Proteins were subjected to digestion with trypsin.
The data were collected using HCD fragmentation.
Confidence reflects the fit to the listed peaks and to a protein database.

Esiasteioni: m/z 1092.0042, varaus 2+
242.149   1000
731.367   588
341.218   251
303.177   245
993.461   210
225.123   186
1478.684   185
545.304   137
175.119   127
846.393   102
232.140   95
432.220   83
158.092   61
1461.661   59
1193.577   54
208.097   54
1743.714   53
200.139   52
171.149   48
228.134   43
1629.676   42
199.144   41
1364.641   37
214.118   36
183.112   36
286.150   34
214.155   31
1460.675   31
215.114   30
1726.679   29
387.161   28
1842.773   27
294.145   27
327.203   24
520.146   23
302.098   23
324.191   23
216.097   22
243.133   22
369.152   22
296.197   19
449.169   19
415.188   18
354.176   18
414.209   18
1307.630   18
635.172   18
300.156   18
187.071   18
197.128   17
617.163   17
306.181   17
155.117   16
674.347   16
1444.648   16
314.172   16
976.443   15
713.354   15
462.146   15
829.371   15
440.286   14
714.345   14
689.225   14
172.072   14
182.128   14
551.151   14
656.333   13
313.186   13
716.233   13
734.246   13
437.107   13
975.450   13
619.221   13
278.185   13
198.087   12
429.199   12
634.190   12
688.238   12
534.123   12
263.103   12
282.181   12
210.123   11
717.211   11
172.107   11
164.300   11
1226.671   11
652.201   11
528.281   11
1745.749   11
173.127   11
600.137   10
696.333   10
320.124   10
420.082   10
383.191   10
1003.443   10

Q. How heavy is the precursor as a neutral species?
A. From (m/z − 1.00728) × 2 we get 2181.994 Da.

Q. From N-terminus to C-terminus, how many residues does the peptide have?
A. 20 residues.

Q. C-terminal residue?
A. R, that is, arginine.

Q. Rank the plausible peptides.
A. LQVVNC(+47.98)NGNTVFDGELEAGR, 90%

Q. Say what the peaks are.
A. [(175.12, "y1 +R"), (232.14, "y2 +G"), (303.18, "y3 +A"), (432.22, "y4 +E"), (545.30, "y5 +L"), (674.35, "y6 +E"), (731.37, "y7 +G"), (846.39, "y8 +D"), (993.46, "y9 +F"), (1193.58, "y11 +TV"), (1307.63, "y12 +N"), (1364.64, "y13 +G"), (1478.68, "y14 +N"), (1629.68, "y15 +C(+47.98)"), (1743.71, "y16 +N"), (1842.77, "y17 +V"), (242.15, "b2 +LQ"), (341.22, "b3 +V"), (440.29, "b4 +V"), (158.09, "y1-NH3"), (215.11, "y2-NH3"), (286.15, "y3-NH3"), (414.21, "y4-H2O"), (528.28, "y5-NH3"), (656.33, "y6-H2O"), (713.35, "y7-H2O"), (714.35, "y7-NH3"), (829.37, "y8-NH3"), (975.45, "y9-H2O"), (976.44, "y9-NH3"), (1460.68, "y14-H2O"), (1461.66, "y14-NH3"), (1726.68, "y16-NH3"), (225.12, "b2-NH3"), (324.19, "b3-NH3"), (214.16, "a2"), (171.15, "internal-VV-CO"), (172.07, "internal-NG"), (187.07, "internal-GE"), (198.09, "internal-NT-H2O"), (199.14, "internal-VV"), (200.14, "internal-QV-CO"), (214.12, "internal-VN"), (216.10, "internal-NT"), (228.13, "internal-QV"), (243.13, "internal-EL"), (263.10, "internal-FD"), (300.16, "internal-GEL"), (302.10, "internal-DGE"), (313.19, "internal-VVN"), (314.17, "internal-LEA"), (320.12, "internal-FDG"), (327.20, "internal-QVV"), (387.16, "internal-NGNT"), (429.20, "internal-GELE"), (437.11, "internal-NC(+47.98)NG"), (449.17, "internal-FDGE")]

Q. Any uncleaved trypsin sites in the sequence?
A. None.